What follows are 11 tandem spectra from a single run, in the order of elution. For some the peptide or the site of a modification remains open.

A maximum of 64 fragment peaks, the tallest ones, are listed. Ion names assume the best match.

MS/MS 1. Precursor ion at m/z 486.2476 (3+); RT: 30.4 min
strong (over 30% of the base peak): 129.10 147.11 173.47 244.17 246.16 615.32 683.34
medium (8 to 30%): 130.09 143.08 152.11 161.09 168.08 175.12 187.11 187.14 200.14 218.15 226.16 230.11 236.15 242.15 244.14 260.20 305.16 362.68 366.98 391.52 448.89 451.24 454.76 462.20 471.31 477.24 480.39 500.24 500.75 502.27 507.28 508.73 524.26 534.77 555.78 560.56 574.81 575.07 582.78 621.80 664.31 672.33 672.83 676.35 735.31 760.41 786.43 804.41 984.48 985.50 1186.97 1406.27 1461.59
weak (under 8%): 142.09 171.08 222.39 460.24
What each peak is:
147.11 → y1+ +K
218.15 → y2+ +A
676.35 → y6+
804.41 → y7+ +Q
621.80 → y10++ +DK[Carboxymethyl]H
672.33 → y11++ +T
555.78 → b9++
129.10 → y1-H2O+
130.09 → y1-NH3+
200.14 → y2-H2O+
187.14 → a2+
672.83 → y11++ isotope
Peptide: LTDK[Carboxymethyl]HQSIEEAK
Confidence: unlikely

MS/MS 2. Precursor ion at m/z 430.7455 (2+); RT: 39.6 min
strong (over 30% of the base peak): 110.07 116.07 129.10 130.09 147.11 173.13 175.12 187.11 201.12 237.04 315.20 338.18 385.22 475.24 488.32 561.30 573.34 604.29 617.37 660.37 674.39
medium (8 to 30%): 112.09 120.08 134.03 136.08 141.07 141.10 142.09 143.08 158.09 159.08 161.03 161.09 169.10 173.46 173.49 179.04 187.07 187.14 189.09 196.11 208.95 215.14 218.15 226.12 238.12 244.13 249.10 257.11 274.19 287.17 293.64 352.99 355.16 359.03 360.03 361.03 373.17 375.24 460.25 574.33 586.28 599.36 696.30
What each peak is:
175.12 → y1+ +R
274.19 → y2+ +V
375.24 → y3+ +T
488.32 → y4+ +I
617.37 → y5+ +E
244.13 → b2+ +[Formyl]-SK
373.17 → b3+ +E
158.09 → y1-NH3+
599.36 → y5-H2O+
226.12 → b2-H2O+
355.16 → b3-H2O+
112.09 → immonium R-NH3
Peptide: [Formyl]-SKEITVR
Confidence: likely
Alternatives: S[Formyl]KEITVR - unlikely

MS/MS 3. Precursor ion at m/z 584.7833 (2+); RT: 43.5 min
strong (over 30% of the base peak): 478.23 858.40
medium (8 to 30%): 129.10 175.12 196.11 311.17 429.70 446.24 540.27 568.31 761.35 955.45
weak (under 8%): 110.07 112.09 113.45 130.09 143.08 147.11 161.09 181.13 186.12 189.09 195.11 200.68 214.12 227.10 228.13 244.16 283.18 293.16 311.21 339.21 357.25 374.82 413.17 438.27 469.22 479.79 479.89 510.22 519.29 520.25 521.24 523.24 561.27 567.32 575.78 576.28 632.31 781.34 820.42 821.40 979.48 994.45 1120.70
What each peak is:
175.12 → y1+ +R
446.24 → y4+ +GVD
561.27 → y5+ +D
632.31 → y6+ +A
761.35 → y7+ +E
858.40 → y8+ +P
429.70 → y8++
955.45 → y9+ +P
478.23 → y9++
214.12 → b2+ +[Formyl]-GK
311.17 → b3+ +P
994.45 → b10+
469.22 → y9-H2O++
196.11 → b2-H2O+
293.16 → b3-H2O+
520.25 → b5-NH3+
186.12 → a2+
283.18 → a3+
575.78 → precursor-H2O++
576.28 → precursor-NH3++
195.11 → internal-PP
227.10 → internal-PE
413.17 → internal-PEAD
510.22 → internal-PPEAD
112.09 → immonium R-NH3
Peptide: [Formyl]-GKPPEADGVDR
Confidence: probable

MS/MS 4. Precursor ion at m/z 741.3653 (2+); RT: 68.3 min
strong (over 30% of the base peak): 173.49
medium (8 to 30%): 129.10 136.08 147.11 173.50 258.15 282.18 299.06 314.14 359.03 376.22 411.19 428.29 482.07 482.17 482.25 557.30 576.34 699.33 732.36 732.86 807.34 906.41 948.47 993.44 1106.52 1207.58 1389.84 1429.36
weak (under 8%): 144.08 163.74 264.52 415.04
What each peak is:
147.11 → y1+ +K
376.22 → y3+ +TQ
576.34 → y5+ +SL
807.34 → b6+
906.41 → b7+ +V
993.44 → b8+ +S
1106.52 → b9+ +L
1207.58 → b10+ +T
129.10 → y1-H2O+
258.15 → y2-NH3+
732.36 → precursor-H2O++
732.86 → precursor-NH3++
136.08 → immonium Y
Peptide: [Formyl]-NRESYEVSLTQK
Confidence: possible
Alternatives: NRES[Formyl]YEVSLTQK - unlikely

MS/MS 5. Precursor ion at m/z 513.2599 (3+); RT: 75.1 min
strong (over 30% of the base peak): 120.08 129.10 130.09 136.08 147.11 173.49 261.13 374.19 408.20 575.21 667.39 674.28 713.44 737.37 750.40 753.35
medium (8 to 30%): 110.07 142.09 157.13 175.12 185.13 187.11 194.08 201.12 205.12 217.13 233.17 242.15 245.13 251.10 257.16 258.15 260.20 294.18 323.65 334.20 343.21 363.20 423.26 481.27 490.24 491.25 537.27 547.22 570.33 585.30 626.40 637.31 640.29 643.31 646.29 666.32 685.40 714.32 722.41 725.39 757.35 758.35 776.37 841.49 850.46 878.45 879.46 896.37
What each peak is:
147.11 → y1+ +K
260.20 → y2+ +I
423.26 → y3+ +Y
570.33 → y4+ +F
667.39 → y5+ +P
334.20 → y5++
643.31 → b5+
757.35 → b6+ +N
129.10 → y1-H2O+
130.09 → y1-NH3+
878.45 → y7-NH3+
408.20 → internal-PFY
120.08 → immonium F
136.08 → immonium Y
Peptide: K[Carboxymethyl]QEQANNPFYIK
Confidence: likely

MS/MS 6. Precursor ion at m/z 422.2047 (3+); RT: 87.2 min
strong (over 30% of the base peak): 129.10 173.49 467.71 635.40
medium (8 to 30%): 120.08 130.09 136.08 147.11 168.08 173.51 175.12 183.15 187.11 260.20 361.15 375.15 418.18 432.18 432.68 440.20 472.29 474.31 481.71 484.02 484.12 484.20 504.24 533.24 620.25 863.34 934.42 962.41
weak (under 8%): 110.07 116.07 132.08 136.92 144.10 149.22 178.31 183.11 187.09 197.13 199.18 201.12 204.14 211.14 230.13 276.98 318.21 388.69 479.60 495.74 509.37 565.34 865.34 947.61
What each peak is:
147.11 → y1+ +K
204.14 → y2+ +G
504.24 → y11++
863.34 → b9+
962.41 → b10+ +V
129.10 → y1-H2O+
130.09 → y1-NH3+
187.11 → y2-NH3+
495.74 → y11-NH3++
230.13 → a2+
934.42 → a10+
Peptide: AWGPGLEGGVVGK, carrying a calcium ion in place of two protons (+37.947 Da) at an undetermined site
Confidence: possible

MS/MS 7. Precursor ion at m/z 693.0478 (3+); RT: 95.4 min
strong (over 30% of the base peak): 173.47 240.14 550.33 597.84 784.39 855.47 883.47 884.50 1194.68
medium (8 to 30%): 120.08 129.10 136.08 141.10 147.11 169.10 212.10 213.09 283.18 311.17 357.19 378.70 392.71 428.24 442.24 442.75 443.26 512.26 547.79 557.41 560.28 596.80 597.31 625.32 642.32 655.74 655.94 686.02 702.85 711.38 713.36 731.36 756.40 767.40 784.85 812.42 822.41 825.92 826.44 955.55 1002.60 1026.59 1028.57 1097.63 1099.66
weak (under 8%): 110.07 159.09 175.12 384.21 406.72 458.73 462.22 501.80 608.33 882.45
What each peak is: -
Peptide: unassigned

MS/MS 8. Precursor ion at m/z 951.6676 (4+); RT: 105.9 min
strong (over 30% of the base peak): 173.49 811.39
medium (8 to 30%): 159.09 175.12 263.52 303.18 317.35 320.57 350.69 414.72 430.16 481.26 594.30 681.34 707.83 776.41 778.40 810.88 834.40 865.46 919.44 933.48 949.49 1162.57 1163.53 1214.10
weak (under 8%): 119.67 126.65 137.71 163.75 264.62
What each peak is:
175.12 → y1+ +R
303.18 → y2+ +Q
834.40 → y6+
810.88 → y13++
594.30 → b7+
681.34 → b8+ +S
865.46 → b10+ +IA
776.41 → b9-H2O+
430.16 → internal-AQDD
159.09 → immonium W
811.39 → y13++ isotope
Peptide: ASAGHAVSIAQDDAGADDWETDPDFVNDVSEK[Carboxymethyl]EQR
Confidence: unlikely

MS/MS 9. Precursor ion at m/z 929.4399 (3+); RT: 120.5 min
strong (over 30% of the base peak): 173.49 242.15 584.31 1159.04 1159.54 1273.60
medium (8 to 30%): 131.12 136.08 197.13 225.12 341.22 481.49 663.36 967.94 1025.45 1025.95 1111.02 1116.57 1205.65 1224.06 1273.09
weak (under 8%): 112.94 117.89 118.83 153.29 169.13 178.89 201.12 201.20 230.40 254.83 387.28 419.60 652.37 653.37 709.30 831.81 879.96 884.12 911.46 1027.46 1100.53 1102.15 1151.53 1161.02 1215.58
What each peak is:
663.36 → y6+
967.94 → y18++
1025.45 → y19++ +D
1159.04 → y22++ +PAV
1273.09 → y24++ +VE
242.15 → b2+ +LQ
341.22 → b3+ +V
225.12 → b2-NH3+
136.08 → immonium Y
1025.95 → y19++ isotope
1159.54 → y22++ isotope
Peptide: LQVEPAVDTSGVQC[Carboxymethyl]YGPGIEGQGVFR plus a sodium ion in place of a proton (+21.982 Da), site not determined
Confidence: possible

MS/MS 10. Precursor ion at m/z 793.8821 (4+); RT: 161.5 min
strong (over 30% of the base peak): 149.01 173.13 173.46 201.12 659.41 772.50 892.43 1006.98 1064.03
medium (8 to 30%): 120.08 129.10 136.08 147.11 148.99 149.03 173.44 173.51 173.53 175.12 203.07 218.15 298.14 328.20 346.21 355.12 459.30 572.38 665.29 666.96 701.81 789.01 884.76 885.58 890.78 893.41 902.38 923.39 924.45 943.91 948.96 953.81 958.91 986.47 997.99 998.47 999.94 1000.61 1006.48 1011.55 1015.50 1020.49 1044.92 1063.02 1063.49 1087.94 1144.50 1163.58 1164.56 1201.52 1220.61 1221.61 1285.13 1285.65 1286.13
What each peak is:
147.11 → y1+ +K
218.15 → y2+ +A
346.21 → y3+ +Q
459.30 → y4+ +L
572.38 → y5+ +L
659.41 → y6+ +S
772.50 → y7+ +L
885.58 → y8+ +L
1000.61 → y9+ +D
892.43 → y16++
948.96 → y17++ +I
1006.48 → y18++ +D
1063.02 → y19++ +L
1220.61 → y22++ +DSL
201.12 → b2+ +LS
129.10 → y1-H2O+
328.20 → y3-H2O+
298.14 → b3-H2O+
173.13 → a2+
1006.98 → y18++ isotope
Peptide: LSDSTTGADSLLDISSEADQQDLLSLLQAK + a calcium ion in place of two protons (+37.947 Da) (site open)
Confidence: probable

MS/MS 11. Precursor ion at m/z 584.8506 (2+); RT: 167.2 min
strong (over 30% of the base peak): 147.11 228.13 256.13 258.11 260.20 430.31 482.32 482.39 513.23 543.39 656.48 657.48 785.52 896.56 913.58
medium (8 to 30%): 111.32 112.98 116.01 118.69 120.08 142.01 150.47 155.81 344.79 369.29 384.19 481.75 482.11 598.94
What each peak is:
147.11 → y1+ +K
260.20 → y2+ +I
430.31 → y4+ +GL
543.39 → y5+ +I
656.48 → y6+ +L
785.52 → y7+ +E
913.58 → y8+ +Q
256.13 → b3+ +[Formyl]-GGI
384.19 → b4+ +Q
513.23 → b5+ +E
896.56 → y8-NH3+
228.13 → a3+
258.11 → internal-QE
Peptide: [Formyl]-GGIQELIGLIK
Confidence: probable

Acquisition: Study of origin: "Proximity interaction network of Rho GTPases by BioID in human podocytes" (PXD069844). The biological material was derived from Homo sapiens. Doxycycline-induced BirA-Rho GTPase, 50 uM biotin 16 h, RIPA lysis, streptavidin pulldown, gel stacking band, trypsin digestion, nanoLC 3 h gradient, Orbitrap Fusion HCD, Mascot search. Experimental condition: material: immortalized podocytes, streptavidin pulldown; treatment: BioID bait Cdc42; genotype: wild type. Digestion enzyme: trypsin. Mass spectrometer: Orbitrap Fusion.